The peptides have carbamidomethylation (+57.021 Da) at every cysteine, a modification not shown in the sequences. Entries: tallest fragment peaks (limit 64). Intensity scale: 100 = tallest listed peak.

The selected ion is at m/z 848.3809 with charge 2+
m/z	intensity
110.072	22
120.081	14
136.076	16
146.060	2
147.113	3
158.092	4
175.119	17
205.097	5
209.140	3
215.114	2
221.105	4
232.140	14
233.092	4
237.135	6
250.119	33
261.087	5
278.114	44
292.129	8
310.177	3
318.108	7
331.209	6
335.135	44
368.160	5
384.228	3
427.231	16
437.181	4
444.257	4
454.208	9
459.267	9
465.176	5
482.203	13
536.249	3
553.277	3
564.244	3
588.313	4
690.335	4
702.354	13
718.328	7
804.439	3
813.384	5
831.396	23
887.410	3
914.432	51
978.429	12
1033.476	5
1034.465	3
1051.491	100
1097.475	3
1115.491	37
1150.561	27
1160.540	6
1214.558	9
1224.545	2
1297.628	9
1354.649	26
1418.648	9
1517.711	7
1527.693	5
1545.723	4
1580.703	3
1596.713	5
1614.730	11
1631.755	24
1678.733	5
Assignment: NYGFVHM[Oxidation]ENEQVGR, probability 0.99
PTMs: oxidation on M7; Formula: C72H106N22O24S; Error: +0.1 ppm; Cleavages seen: 12 of 13; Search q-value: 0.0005; Protein's organism: Spodoptera frugiperda; Neutral mass: 1694.747 Da; Residues whose order the peaks leave open: N1-Y2
Ions assigned: 175.119: y1, 232.140: y2, 331.209: y3, 459.267: y4, 588.313: y5, 702.354: y6, 831.396: y7, 978.429: y8, 1115.491: y9, 1214.558: y10, 1418.648: y12, 278.114: b2, 335.135: b3, 482.203: b4, 718.328: b6, 158.092: y1-NH3, 215.114: y2-NH3, 813.384: y7-H2O, 914.432: y8-CH4SO, 1051.491: y9-CH4SO, 1097.475: y9-H2O, 1150.561: y10-CH4SO, 1297.628: y11-CH4SO, 1354.649: y12-CH4SO, 1517.711: y13-CH4SO, 261.087: b2-NH3, 318.108: b3-NH3, 465.176: b4-NH3, 564.244: b5-NH3, 250.119: a2, 454.208: a4, 690.335: a6, 205.097: int. GF, 209.140: int. VH-CO, 237.135: int. VH, 368.160: int. YGF, 110.072: imm H, 120.081: imm F, 136.076: imm Y

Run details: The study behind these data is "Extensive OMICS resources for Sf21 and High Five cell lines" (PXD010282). Organisms in this study: Spodoptera frugiperda and Trichoplusia ni. Proteolysis: trypsin. The peak lists were processed by MaxQuant, which moves fragments of known charge to their 1+ m/z.